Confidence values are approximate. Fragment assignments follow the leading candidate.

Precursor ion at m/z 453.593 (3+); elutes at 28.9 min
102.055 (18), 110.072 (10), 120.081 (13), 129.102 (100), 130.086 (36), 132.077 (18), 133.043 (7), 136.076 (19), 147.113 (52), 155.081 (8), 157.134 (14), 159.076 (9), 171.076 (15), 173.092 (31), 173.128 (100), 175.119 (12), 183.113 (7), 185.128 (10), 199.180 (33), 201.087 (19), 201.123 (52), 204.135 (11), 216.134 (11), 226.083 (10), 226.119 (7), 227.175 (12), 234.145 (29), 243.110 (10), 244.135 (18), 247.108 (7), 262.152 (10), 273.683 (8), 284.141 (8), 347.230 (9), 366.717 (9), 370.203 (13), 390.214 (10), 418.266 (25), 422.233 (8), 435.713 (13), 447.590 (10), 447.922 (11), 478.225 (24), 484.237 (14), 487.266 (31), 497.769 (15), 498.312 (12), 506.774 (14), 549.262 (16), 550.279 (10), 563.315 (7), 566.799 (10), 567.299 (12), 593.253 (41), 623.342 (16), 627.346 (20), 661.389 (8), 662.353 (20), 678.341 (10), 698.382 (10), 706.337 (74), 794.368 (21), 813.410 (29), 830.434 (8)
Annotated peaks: 147.113 is y1 +K, 234.145 is y2 +S, 347.230 is y3 +L, 418.266 is y4 +A, 273.683 is y5++ +K, 661.389 is y6 +D, 366.717 is y7++ +A, 566.799 is y10++ +RDE, 623.342 is y11++ +I, 227.175 is b2 +LI, 627.346 is b5 +RDE, 698.382 is b6 +A, 813.410 is b7 +D, 506.774 is b9++ +KA, 563.315 is b10++ +L, 129.102 is y1-H2O, 130.086 is y1-NH3, 216.134 is y2-H2O, 201.123 is y4-NH3++, 422.233 is y8-H2O++, 497.769 is b9-H2O++, 199.180 is a2, 447.590 is precursor-H2O+++, 447.922 is precursor-NH3+++, 102.055 is imm E, 567.299 is y10++ isotope
Likeliest peptide: LIRDEADKALSK
How sure: 0.99
Alternatives: none found
Elemental formula: C58H103N17O20; Bond coverage: 9 of 11; Protein match: Histone H2B (GL50803_00121045, A8BI78); Protein positions: 109-120; Protein's organism: Giardia intestinalis; Observed mass: 1357.757 Da; Order taken from the database: R3-E5

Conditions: Sample from Giardia lamblia ATCC 50803. Sample conditions: material: trophozoite cells; medium: TYI-S-33; strain: WB-C6; genotype: parental, metronidazole sensitive. The digestion used trypsin. Instrument: Q Exactive Plus; fragmentation: HCD.